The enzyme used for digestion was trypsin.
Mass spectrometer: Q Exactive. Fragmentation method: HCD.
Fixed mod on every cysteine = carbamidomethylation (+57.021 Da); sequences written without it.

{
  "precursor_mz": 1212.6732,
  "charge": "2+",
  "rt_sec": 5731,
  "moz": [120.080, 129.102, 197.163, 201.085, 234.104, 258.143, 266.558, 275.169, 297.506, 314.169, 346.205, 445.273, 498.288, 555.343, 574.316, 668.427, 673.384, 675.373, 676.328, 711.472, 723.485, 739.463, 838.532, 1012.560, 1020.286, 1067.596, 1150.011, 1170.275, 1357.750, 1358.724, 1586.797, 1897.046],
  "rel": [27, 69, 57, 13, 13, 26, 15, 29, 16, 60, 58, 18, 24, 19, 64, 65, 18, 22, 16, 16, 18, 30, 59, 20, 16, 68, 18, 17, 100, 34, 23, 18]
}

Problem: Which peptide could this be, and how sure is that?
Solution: {"KILAELAVNDPNAFAALVEVAQK": "99%"}

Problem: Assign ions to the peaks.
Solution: y13 1357.750, y1-H2O 129.102, b10 1067.596, b6 668.427, y5 574.316, internal LAE 314.169, b8 838.532, y3 346.205, b7 739.463, y2 275.169, immonium F 120.080, y2-NH3 258.143, y15 1586.797, b13 2+ 675.373, b5 555.343, y4 445.273, y6 673.384, a7 711.472, internal AE 201.085

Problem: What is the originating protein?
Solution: Large ribosomal subunit protein bL20 (rplT, O88058), residues 93 to 115.